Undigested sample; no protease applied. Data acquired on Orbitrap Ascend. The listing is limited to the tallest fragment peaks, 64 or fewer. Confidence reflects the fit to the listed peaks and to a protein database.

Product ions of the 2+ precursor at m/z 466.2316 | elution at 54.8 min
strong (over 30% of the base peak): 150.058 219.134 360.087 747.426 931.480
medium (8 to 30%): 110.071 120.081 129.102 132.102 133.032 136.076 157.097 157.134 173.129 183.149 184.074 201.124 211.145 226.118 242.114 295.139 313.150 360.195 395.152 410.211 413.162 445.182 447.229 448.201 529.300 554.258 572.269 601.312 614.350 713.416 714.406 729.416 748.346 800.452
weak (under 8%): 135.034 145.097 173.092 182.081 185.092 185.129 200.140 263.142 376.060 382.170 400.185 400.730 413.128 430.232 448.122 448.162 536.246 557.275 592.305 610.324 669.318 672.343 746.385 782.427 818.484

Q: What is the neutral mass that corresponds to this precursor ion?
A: That works out to 930.449 Da: (m/z − 1.00728) × 2.

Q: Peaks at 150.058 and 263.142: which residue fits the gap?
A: The gap is 113.084, which matches leucine or isoleucine (L/I), residue mass 113.084.

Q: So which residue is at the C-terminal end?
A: M, that is, methionine.

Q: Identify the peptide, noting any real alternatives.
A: ATSPQSPLM
Reliability: 0.99

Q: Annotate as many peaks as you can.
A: 150.058 y1, 263.142 y2, 360.195 y3, 447.229 y4, 672.343 y6, 173.092 b2, 572.269 b6, 669.318 b7, 557.275 y5-H2O, 242.114 b3-H2O, 554.258 b6-H2O, 145.097 a2

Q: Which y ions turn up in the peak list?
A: y1, y2, y3, y4 and y6.